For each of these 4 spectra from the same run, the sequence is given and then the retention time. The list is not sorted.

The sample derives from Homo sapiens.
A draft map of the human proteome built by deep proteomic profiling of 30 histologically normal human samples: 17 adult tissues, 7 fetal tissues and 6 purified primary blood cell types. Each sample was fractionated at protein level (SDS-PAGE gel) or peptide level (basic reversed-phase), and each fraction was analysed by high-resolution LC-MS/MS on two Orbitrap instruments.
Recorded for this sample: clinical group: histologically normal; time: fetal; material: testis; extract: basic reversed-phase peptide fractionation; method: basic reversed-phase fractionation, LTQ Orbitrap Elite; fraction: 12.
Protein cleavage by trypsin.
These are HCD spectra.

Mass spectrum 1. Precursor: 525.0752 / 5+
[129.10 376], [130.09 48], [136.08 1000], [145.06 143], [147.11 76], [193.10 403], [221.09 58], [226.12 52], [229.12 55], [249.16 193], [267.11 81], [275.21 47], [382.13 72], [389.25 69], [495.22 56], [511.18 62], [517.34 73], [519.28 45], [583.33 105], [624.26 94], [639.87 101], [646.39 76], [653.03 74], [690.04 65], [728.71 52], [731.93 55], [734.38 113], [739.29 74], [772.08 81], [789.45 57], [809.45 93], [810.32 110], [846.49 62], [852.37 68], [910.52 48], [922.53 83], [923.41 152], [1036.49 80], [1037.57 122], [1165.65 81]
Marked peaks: 147.11 = y1, 275.21 = y2, 389.25 = y3, 517.34 = y4, 646.39 = y5, 809.45 = y6, 922.53 = y7, 1037.57 = y8, 519.28 = y8++, 1165.65 = y9, 583.33 = y9++, 639.87 = y10++, 731.93 = y12++, 789.45 = y13++, 910.52 = y15++, 653.03 = y16+++, 734.38 = y18+++, 772.08 = y19+++, 145.06 = b2, 129.10 = y1-H2O, 130.09 = y1-NH3, 193.10 = GY-CO internal, 221.09 = GY internal, 229.12 = ID internal, 267.11 = EH internal, 382.13 = DEH internal, 495.22 = IDEH internal, 511.18 = DEHE internal, 136.08 = imm Y
Candidates, best first: {"SGYIDEHELDALLKDLYEKNKK": 0.99}
Eluted at 57.9 min

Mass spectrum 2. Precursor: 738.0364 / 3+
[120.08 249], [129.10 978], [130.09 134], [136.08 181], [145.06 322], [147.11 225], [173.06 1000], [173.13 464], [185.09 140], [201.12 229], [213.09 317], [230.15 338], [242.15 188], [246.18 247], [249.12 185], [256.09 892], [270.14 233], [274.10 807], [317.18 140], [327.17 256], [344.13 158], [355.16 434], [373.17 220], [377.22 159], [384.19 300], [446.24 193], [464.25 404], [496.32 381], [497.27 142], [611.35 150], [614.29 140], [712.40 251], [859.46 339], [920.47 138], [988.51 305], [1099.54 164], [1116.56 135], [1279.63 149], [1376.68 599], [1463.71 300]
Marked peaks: 147.11 = y1, 246.18 = y2, 496.32 = y4, 611.35 = y5, 712.40 = y6, 859.46 = y7, 988.51 = y8, 1116.56 = y9, 1279.63 = y10, 1376.68 = y11, 1463.71 = y12, 920.47 = y15++, 173.06 = b1, 274.10 = b2, 373.17 = b3, 129.10 = y1-H2O, 130.09 = y1-NH3, 1099.54 = y9-NH3, 256.09 = b2-H2O, 355.16 = b3-H2O, 145.06 = a1, 173.13 = TV-CO internal, 185.09 = SP internal, 201.12 = TV internal, 230.15 = TK internal, 249.12 = FT internal, 317.18 = TKS internal, 377.22 = FTK internal, 464.25 = FTKS internal, 120.08 = imm F, 136.08 = imm Y
Candidates, best first: {"[Carbamyl]-ETVFTKSPYQEFTDHLVK": 0.99}
Eluted at 55.3 min

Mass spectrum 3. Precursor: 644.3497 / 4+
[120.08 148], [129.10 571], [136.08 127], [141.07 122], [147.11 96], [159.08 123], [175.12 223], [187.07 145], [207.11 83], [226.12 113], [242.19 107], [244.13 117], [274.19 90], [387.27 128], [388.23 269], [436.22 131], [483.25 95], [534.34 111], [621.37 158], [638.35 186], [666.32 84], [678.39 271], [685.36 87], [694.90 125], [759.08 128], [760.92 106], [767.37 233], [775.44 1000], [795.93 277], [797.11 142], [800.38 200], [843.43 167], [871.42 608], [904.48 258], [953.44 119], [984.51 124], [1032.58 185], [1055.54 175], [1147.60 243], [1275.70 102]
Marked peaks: 175.12 = y1, 274.19 = y2, 387.27 = y3, 534.34 = y4, 621.37 = y5, 678.39 = y6, 775.44 = y7, 388.23 = y7++, 904.48 = y8, 1032.58 = y9, 1147.60 = y10, 1275.70 = y11, 638.35 = y11++, 694.90 = y12++, 795.93 = y14++, 759.08 = y20+++, 187.07 = b2, 800.38 = b7, 871.42 = b8, 436.22 = b8++, 984.51 = b9, 1055.54 = b10, 159.08 = a2, 843.43 = a8, 242.19 = LK internal, 244.13 = KD internal, 120.08 = imm F
Candidates, best first: {"ADISREQAIAMLKDKEPGSFIVR": 0.99}
Eluted at 46.2 min

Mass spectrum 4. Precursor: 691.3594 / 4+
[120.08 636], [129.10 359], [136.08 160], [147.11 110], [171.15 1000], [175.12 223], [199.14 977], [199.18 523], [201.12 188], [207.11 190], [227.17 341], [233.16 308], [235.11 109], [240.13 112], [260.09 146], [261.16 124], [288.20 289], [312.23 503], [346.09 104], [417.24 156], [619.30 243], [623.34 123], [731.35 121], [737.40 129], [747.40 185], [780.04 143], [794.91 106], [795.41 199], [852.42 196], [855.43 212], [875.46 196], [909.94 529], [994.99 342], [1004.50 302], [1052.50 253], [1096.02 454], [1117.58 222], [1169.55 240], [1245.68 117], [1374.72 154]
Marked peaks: 175.12 = y1, 288.20 = y2, 417.24 = y3, 619.30 = y5, 747.40 = y6, 875.46 = y7, 1004.50 = y8, 1117.58 = y9, 1245.68 = y10, 623.34 = y10++, 1374.72 = y11, 737.40 = y12++, 794.91 = y13++, 852.42 = y14++, 909.94 = y15++, 994.99 = y17++, 1052.50 = y18++, 1096.02 = y19++, 1169.55 = y20++, 780.04 = y20+++, 855.43 = y22+++, 199.14 = b2, 312.23 = b3, 171.15 = a2, 199.18 = LL-CO internal, 207.11 = FS-CO internal, 227.17 = LL internal, 233.16 = LF-CO internal, 235.11 = FS internal, 260.09 = SDG internal, 261.16 = LF internal, 346.09 = DDD internal, 120.08 = imm F, 795.41 = y13++ M+1
Candidates, best first: {"VVLLFSDGLDDDVEKLEQKSDELR": 0.99}
Eluted at 61.6 min